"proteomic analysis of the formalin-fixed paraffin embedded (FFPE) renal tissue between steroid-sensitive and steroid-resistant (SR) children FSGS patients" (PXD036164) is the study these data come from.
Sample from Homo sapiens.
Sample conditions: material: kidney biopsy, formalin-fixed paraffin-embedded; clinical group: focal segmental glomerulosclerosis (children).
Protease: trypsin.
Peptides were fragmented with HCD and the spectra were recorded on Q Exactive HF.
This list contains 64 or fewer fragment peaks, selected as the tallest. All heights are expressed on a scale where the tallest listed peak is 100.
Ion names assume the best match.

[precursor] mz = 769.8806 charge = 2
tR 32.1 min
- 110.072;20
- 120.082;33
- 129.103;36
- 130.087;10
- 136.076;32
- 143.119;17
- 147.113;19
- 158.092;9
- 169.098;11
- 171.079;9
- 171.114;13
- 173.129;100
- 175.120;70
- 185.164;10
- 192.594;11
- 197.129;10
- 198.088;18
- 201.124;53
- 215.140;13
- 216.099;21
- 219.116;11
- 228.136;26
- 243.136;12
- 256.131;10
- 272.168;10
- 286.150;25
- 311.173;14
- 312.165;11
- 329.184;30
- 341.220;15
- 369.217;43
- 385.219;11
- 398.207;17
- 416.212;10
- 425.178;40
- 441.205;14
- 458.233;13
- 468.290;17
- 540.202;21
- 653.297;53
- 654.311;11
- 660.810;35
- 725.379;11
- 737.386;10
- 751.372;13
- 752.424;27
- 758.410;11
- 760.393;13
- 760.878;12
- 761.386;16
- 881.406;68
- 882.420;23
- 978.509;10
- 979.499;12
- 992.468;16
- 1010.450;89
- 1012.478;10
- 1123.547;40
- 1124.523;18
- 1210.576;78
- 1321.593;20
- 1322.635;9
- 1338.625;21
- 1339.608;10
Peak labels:
- y1 +R, 175.12
- y3 +SM[Dioxidation], 425.18
- y4 +D, 540.20
- y5 +L, 653.30
- y7 +ID, 881.41
- y7²⁺, 441.21
- y8 +E, 1010.45
- y9 +L, 1123.55
- y10 +S, 1210.58
- y11 +Q, 1338.63
- b2 +TV, 201.12
- b3 +Q, 329.18
- b4 +S, 416.21
- y1-NH3, 158.09
- y11-NH3, 1321.59
- y11-H2O²⁺, 660.81
- b3-H2O, 311.17
- b4-H2O, 398.21
- a2, 173.13
- prec-H2O²⁺, 760.88
- int(QS-H2O), 198.09
- int(LE-CO), 215.14
- int(QS), 216.10
- int(VQ), 228.14
- int(LE), 243.14
- prec-H2O²⁺ isotope, 761.39
Interpretation: TVQSLEIDLDSM[Dioxidation]R, 85%; something else, 15%
Modifications: dioxidation on M12
Calculated mass: 1537.7294 Da
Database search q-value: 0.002
From protein: Keratin, type I cytoskeletal 18 (KRT18, P05783)
Position in protein: 302-314
Taxon: Homo sapiens
Observed mass: 1537.747 Da
Order taken from the database: T1-V2, I7-D8, S11-M12